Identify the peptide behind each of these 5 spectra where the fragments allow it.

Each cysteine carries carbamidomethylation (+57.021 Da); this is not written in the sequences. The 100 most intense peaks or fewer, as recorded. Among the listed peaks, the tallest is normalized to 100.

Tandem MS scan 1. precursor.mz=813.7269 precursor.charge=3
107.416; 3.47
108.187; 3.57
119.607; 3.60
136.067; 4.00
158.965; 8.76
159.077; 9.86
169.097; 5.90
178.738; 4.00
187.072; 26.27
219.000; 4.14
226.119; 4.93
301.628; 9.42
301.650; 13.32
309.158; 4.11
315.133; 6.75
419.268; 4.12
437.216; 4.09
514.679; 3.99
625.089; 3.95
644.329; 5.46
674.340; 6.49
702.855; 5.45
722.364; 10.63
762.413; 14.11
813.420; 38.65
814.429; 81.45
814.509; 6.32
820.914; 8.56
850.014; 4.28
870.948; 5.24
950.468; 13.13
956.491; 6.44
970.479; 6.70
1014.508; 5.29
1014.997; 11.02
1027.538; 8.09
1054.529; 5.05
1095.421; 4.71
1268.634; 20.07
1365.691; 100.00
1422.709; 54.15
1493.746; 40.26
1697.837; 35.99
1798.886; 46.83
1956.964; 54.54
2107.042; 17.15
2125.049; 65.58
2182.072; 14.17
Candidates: no peptide assigned

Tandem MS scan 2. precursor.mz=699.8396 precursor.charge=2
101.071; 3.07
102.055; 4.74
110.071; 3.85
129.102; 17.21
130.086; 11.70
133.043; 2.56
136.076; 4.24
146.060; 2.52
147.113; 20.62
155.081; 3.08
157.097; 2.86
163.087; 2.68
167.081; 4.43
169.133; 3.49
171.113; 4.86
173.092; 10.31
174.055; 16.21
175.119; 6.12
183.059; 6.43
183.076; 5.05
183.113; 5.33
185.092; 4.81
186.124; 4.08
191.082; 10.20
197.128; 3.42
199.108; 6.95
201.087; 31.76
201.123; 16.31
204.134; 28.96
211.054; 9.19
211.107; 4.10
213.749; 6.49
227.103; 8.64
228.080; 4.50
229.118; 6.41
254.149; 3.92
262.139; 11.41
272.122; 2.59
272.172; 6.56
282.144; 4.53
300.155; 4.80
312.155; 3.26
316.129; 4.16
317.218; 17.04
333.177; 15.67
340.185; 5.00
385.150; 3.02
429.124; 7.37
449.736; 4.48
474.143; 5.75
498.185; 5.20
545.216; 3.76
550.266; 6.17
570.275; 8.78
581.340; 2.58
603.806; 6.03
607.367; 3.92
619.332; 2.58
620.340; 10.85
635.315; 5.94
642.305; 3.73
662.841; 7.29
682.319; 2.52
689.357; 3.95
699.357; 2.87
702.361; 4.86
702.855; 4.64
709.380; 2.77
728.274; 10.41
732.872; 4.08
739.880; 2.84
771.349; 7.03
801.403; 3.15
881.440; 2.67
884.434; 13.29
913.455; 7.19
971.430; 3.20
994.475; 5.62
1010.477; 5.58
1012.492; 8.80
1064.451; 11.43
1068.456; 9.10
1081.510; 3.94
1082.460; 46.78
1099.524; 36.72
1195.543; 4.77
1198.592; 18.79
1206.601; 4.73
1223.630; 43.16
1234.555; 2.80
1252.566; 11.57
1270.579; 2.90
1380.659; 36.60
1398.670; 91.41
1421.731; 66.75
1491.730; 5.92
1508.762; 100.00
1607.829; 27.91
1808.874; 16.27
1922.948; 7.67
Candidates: {"EAVSQLETSDLGK, carrying a sodium ion in place of a proton (+21.982 Da) at an undetermined site": "90%"}
Protein's organism: Xenopus laevis
Peak labels: 101.071 = immonium Q, 102.055 = a1+, 129.102 = y1-H2O+, 130.086 = y1-NH3+, 147.113 = y1+, 173.092 = a2+, 183.076 = b2-H2O+, 186.124 = y2-H2O+, 201.087 = b2+, 204.134 = y2+, 282.144 = b3-H2O+, 300.155 = b3+, 317.218 = y3+, 550.266 = y10++, 635.315 = y12++, 642.305 = y6+, 771.349 = y7+, 884.434 = y8+, 994.475 = y9-H2O+, 1012.492 = y9+, 1064.451 = b10-H2O+, 1081.510 = y10-H2O+, 1082.460 = b10+, 1099.524 = y10+, 1195.543 = b11+, 1198.592 = y11+, 1234.555 = b12-H2O+, 1252.566 = b12+, 1398.670 = precursor+

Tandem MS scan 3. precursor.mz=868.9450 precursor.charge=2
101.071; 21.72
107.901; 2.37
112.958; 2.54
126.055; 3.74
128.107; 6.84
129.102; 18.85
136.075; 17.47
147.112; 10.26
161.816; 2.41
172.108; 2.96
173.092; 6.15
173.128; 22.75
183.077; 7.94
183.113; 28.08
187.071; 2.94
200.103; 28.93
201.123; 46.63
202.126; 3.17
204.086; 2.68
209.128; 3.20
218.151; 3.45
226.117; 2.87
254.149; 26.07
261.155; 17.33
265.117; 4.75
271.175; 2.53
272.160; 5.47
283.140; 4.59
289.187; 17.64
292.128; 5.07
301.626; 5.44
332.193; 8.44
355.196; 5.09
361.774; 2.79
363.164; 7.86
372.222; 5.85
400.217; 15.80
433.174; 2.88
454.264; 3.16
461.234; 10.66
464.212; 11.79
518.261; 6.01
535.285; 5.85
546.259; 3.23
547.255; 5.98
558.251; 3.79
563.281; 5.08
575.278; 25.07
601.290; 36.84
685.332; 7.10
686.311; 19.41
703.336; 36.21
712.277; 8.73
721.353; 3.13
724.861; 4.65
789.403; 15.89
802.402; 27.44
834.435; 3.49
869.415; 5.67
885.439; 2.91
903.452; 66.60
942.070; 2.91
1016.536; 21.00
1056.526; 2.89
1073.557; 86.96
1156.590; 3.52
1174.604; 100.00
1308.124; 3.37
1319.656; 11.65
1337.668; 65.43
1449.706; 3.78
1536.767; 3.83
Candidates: {"VTAQYTGLTVQNEANK": "75%"}
Peak labels: 101.071 = immonium Q, 129.102 = y1-H2O+, 136.075 = immonium Y, 147.112 = y1+, 172.108 = int AQ-CO, 173.092 = int TA, 173.128 = a2+, 183.113 = b2-H2O+, 200.103 = int AQ, 201.123 = b2+, 202.126 = b2+ M+1, 254.149 = b3-H2O+, 261.155 = y2+, 265.117 = int YT, 272.160 = b3+, 292.128 = int QY, 332.193 = y3+, 363.164 = int AQY, 372.222 = a4+, 400.217 = b4+, 461.234 = y4+, 464.212 = int TAQY, 535.285 = a5+, 546.259 = b5-NH3+, 558.251 = y5-NH3+, 563.281 = b5+, 575.278 = y5+, 686.311 = y6-NH3+, 703.336 = y6+, 721.353 = b7+, 802.402 = y7+, 834.435 = b8+, 885.439 = y8-H2O+, 903.452 = y8+, 1016.536 = y9+, 1056.526 = y10-NH3+, 1073.557 = y10+, 1156.590 = y11-H2O+, 1174.604 = y11+, 1319.656 = y12-H2O+, 1337.668 = y12+, 1536.767 = y14+

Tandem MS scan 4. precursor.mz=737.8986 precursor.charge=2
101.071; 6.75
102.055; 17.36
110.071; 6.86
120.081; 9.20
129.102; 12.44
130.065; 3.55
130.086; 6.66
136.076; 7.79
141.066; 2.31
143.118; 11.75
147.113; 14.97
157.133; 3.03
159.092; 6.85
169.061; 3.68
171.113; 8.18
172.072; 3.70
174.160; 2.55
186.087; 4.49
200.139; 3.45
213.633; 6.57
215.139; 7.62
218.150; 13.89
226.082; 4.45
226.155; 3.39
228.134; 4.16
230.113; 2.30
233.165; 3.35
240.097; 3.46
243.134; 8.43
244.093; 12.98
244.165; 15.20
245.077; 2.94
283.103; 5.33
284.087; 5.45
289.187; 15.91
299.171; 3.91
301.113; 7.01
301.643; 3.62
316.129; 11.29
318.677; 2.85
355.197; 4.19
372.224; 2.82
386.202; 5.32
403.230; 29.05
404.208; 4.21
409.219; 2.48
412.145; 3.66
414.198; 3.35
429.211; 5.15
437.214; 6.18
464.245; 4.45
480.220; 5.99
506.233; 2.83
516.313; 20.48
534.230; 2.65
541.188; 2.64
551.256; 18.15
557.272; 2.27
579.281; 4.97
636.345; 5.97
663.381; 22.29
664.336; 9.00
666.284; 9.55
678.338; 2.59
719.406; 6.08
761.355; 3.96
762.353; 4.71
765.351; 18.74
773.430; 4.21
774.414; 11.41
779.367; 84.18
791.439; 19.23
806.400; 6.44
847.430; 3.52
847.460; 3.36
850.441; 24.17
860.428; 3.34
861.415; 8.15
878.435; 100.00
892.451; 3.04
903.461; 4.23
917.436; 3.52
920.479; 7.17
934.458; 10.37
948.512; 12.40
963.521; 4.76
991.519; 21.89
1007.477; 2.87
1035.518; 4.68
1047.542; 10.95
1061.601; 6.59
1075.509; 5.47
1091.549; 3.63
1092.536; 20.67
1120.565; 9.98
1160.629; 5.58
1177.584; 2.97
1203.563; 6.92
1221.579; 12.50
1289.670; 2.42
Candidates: {"GIN(+0.98)QLTQYALQPK": "85%", "GINQ(+0.98)LTQYALQPK": "5%"}
Backbone bonds with an ion: 8 of 12
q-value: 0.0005
Peak labels (best match): 101.071 = immonium Q, 129.102 = y1-H2O+, 130.086 = y1-NH3+, 136.076 = immonium Y, 143.118 = a2+, 147.113 = y1+, 171.113 = b2+, 226.155 = y2-H2O+, 244.165 = y2+, 355.197 = y3-NH3+, 372.224 = y3+, 386.202 = a4+, 414.198 = b4+, 719.406 = y6+, 847.460 = y7+, 948.512 = y8+, 1061.601 = y9+

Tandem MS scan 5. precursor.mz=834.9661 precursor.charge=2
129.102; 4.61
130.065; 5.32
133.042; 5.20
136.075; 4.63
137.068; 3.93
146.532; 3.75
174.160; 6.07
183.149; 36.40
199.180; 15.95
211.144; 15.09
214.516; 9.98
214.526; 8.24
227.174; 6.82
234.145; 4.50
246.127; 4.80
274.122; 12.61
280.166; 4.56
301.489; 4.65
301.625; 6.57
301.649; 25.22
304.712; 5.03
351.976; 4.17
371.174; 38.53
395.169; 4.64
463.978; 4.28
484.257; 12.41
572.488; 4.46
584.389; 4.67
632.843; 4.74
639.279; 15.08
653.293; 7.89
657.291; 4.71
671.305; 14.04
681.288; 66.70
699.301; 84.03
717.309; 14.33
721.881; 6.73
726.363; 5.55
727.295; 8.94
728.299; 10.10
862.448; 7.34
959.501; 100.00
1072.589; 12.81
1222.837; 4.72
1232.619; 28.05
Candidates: {"ILPICLPSLDLAESK": "90%"}
Backbone bonds with an ion: 6 of 14
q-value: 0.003
Peak labels: 129.102 = y1-H2O+, 133.042 = immonium C(cam), 199.180 = a2+, 227.174 = b2+, 234.145 = y2+, 371.174 = int PIC, 484.257 = int LPIC, 721.881 = y13++, 862.448 = y8+, 959.501 = y9+, 1072.589 = y10+, 1232.619 = y11+

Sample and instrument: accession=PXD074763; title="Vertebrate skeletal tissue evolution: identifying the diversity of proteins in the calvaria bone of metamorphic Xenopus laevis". Species of origin: Xenopus laevis. The study characterises the protein composition of calvaria (frontoparietal) bone from metamorphic Xenopus laevis tadpoles, to compare variation between sister proteins produced by gene duplication. Bone matrix proteins were extracted sequentially with guanidine (E1) and then EDTA (E2) and analysed by shotgun proteomics. Protein cleavage by trypsin. The instrument in this experiment was Q Exactive HF-X. These are deconvoluted peaks, so an ion of higher charge, the precursor included, can appear at its 1+ m/z.